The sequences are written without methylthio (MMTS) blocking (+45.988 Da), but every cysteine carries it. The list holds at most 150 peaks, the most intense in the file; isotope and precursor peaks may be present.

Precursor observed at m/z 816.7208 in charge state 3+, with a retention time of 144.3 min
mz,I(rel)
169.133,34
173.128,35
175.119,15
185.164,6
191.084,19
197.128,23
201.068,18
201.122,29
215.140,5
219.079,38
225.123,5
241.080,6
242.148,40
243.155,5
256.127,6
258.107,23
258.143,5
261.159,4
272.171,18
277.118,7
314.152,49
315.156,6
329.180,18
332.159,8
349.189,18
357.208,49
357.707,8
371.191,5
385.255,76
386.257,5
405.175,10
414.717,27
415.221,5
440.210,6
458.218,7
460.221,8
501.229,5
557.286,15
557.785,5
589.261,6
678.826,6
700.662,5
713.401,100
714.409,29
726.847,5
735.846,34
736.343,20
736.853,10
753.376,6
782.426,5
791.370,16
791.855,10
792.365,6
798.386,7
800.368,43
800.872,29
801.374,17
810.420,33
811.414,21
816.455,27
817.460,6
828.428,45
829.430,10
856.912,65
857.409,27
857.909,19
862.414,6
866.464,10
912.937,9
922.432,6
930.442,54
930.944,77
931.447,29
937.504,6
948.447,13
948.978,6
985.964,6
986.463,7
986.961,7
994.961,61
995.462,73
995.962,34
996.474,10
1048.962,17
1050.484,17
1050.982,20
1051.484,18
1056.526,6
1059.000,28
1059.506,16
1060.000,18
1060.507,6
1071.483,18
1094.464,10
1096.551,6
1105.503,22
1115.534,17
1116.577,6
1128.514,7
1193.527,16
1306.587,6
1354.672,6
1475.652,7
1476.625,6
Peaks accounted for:
y6	713.401
y16 2+ 13C	930.944
y3	385.255
y17 2+ 13C	995.462
y15 2+	856.912
y17 2+	994.961
y16 2+	930.442
b3-H2O	314.152
y6 2+	357.208
y7	828.428
y14 2+	800.368
int. LQ	242.148
b2	219.079
int. SL-CO	173.128
y17 2+ 13C2	995.962
y13 2+	735.846
y7-H2O	810.420
int. SL	201.122
y6 13C	714.409
y16 2+ 13C2	931.447
y14 2+ 13C	800.872
y18 2+	1059.000
y7 2+	414.717
y15 2+ 13C	857.409
int. QE	258.107
y13 2+ 13C	736.343
y18-NH3 2+ 13C	1050.982
y15 2+ 13C2	857.909
a2	191.084
y18-NH3 2+ 13C2	1051.484
int. SLQ	329.180
y2	272.171
b2-H2O	201.068
y18 2+ 13C2	1060.000
y19 2+	1115.534
y14 2+ 13C2	801.374
y18-NH3 2+	1050.484
y18 2+ 13C	1059.506
y14-H2O 2+	791.370
y10 2+	557.286
y1	175.119
y14-NH3 2+	791.855
y7 13C	829.430
int. QEF	405.175
y6 2+ 13C	357.707
b4	460.221
b3	332.159
y17-H2O 2+ 13C2	986.961
y17-H2O 2+ 13C	986.463
int. EF	277.118
b20-H2O 2+	1128.514
y17-H2O 2+	985.964
y12 2+	678.826
b3-H2O 13C	315.156
b5	589.261
y18 2+ 13C3	1060.507
y9	1056.526
y10-NH3	1096.551
y13-H2O 2+	726.847
int. LQE	371.191
y10 2+ 13C	557.785
y7 2+ 13C	415.221
y3 13C	386.257
int. FL	261.159
Peptide matches:
1. MSLQEFLENNEGIDN[Deamidated]GRDLPR 0.99
Modifications: deamidation on N15
Calculated mass: 2447.1387 Da
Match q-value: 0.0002
Organism: Saccharomyces cerevisiae
Order not fixed by the main ion series: M1-S2, N10-E11, I13-D14, G16-D18

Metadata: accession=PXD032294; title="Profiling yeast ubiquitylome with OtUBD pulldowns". Sample source (organism): Saccharomyces cerevisiae. Sample conditions: material: whole cell lysate, affinity pulldown eluate; medium: YPD; time: mid-exponential phase. The sample was digested using trypsin. The instrument used was Q Exactive.